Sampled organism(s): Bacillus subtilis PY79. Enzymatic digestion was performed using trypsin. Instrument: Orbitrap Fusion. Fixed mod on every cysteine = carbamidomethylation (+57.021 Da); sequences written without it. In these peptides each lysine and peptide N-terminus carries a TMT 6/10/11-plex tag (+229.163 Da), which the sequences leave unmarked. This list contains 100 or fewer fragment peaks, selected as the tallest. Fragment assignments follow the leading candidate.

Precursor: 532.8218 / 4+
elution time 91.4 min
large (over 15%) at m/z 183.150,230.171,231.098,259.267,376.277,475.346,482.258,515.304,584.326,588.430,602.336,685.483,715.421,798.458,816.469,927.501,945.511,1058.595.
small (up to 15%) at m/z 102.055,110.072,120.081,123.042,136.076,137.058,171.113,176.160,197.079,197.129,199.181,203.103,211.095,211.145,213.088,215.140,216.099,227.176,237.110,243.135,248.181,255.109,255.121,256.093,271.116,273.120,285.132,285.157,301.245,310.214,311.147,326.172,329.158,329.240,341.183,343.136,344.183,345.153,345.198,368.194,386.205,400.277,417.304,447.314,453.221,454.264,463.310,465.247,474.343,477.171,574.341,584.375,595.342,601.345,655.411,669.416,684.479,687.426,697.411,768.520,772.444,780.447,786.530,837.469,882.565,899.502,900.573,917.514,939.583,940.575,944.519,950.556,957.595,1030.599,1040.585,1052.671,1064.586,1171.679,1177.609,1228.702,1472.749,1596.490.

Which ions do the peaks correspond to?
mz,ion
376.277,y1 +K
475.346,y2 +V
588.430,y3 +I
685.483,y4 +P
786.530,y5 +T
900.573,y6 +N
957.595,y7 +G
329.240,b1 +V
400.277,b2 +A
515.304,b3 +N[+0.9840]
602.336,b4 +S
715.421,b5 +I
816.469,b6 +T
945.511,b7 +E
1058.595,b8 +L
1171.679,b9 +I
1228.702,b10 +G
768.520,y5-H2O
882.565,y6-H2O
939.583,y7-H2O
940.575,y7-NH3
1052.671,y8-H2O
584.326,b4-H2O
697.411,b5-H2O
798.458,b6-H2O
927.501,b7-H2O
1040.585,b8-H2O
301.245,a1
574.341,a4
687.426,a5
917.514,a7
1030.599,a8
171.113,int. IG
183.150,int. PI-CO
197.129,int. IT-H2O
199.181,int. LI-CO
203.103,int. TE-CO
211.145,int. PI
213.088,int. TE-H2O
215.140,int. IT
216.099,int. NT
227.176,int. LI
231.098,int. TE
243.135,int. EL
255.109,int. GNT-H2O
273.120,int. GNT
285.157,int. IGN
310.214,int. PIV
326.172,int. ITE-H2O
344.183,int. ITE
386.205,int. IGNT
102.055,immonium E
230.171,cleaved tag

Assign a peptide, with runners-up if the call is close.
VAN[+0.9840]SITELIGNTPIVK (confident)

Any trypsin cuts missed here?
Missed cleavages: none.

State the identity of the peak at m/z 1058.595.
Ion b8 is the peak at m/z 1058.595: the first 8 residues (VANSITEL), charge 1+.

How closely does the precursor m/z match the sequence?
Referenced to the computed m/z of 532.8212, the error is +1.1 ppm.

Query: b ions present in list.
b1, b2, b3, b4, b5, b6, b7, b8, b9 and b10.